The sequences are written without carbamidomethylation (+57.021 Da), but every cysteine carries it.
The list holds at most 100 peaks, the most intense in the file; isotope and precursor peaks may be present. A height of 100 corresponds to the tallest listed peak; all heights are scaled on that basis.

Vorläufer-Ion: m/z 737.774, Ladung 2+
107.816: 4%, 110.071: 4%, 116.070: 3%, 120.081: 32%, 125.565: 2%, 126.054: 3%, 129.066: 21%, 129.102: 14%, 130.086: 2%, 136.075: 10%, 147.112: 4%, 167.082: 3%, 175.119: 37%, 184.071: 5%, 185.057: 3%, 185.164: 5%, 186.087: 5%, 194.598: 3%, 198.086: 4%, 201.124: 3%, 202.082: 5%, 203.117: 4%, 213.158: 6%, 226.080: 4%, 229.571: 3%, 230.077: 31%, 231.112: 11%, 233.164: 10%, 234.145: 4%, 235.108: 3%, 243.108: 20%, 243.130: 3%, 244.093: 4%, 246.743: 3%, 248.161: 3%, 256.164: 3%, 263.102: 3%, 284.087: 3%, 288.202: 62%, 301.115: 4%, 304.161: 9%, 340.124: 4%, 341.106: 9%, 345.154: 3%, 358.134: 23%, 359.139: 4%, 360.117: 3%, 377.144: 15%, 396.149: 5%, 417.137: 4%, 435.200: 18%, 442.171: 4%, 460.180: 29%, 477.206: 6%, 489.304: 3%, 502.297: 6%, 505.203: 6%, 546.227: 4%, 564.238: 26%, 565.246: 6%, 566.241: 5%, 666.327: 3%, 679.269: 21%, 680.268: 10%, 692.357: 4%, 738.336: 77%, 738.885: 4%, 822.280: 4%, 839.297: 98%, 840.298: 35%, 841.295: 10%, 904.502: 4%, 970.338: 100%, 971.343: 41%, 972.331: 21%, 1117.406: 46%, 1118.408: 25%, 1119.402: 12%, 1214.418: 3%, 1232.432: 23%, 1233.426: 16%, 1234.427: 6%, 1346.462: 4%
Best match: GANDFMCDEMER (0.99)
Mods: only the fixed ones; Chemical formula: C57H87N17O23S3; Theoretical neutral mass: 1473.5323 Da; Explained intensity: 67%; Bond coverage: 10 of 11; Residues whose order the peaks leave open: G1-A2
Assigned peaks: 120.081 F immonium, 129.066 b2, 175.119 y1, 186.087 AN internal, 202.082 ND-CO internal, 226.080 b3-NH3, 230.077 ND internal, 235.108 DF-CO internal, 243.108 b3, 263.102 DF internal, 301.115 AND internal, 304.161 y2, 340.124 b4-H2O, 341.106 b4-NH3, 358.134 b4, 359.139 b4 13C, 377.144 NDF internal, 435.200 y3, 477.206 a5, 505.203 b5, 546.227 y4-H2O, 564.238 y4, 565.246 y4 13C, 679.269 y5, 680.268 y5 13C, 822.280 y6-NH3, 839.297 y6, 840.298 y6 13C, 841.295 y6 13C2, 970.338 y7, 971.343 y7 13C, 1117.406 y8, 1118.408 y8 13C, 1119.402 y8 13C2, 1214.418 y9-H2O, 1232.432 y9, 1233.426 y9 13C, 1234.427 y9 13C2, 1346.462 y10

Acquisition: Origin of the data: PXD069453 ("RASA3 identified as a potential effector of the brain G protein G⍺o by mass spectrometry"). Species sampled: Mus musculus. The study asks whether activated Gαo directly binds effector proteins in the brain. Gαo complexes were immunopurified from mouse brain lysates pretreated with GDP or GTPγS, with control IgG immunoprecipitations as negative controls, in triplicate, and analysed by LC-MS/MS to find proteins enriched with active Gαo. Experimental condition: material: whole brain lysate immunoprecipitate; treatment: anti-Gαo IP, GDP; dose: 100 µM nucleotide; extract: gel plug in-gel tryptic digest. Proteolysis was carried out with trypsin. The fragmentation method was HCD, and the measurements were made on Q Exactive Plus.